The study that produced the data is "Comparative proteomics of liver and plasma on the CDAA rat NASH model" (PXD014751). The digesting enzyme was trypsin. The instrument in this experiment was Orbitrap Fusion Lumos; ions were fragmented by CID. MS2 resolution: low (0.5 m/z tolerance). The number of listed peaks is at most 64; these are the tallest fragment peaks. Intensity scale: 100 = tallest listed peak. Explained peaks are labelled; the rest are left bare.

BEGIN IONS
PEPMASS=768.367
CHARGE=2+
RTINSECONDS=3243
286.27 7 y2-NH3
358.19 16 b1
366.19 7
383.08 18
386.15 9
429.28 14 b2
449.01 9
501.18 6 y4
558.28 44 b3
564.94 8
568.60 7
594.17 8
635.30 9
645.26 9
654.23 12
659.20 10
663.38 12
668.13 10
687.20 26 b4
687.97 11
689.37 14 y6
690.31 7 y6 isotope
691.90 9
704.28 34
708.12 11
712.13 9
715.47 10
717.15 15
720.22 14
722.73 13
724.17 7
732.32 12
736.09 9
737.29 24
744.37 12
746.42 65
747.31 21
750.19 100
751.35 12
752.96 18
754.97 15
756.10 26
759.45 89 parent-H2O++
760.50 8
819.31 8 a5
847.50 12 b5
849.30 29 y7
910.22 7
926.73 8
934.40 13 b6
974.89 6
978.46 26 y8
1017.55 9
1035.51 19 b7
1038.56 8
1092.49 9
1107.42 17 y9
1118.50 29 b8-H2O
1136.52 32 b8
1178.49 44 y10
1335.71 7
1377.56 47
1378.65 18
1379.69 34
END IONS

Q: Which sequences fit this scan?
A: [TMT6plex]-QAEEC[Carbamidomethyl]STTPQR
Probability correct: 99%
Next best: none

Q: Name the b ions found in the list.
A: b1, b2, b3, b4, b5, b6, b7 and b8.

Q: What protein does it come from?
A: Serine/arginine repetitive matrix 2 (Srrm2, A0A8I6A2Y2), residues 833 to 843.

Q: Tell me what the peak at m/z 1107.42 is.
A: m/z 1107.42: y9, the last 9 residues (EECSTTPQR), charge 1+.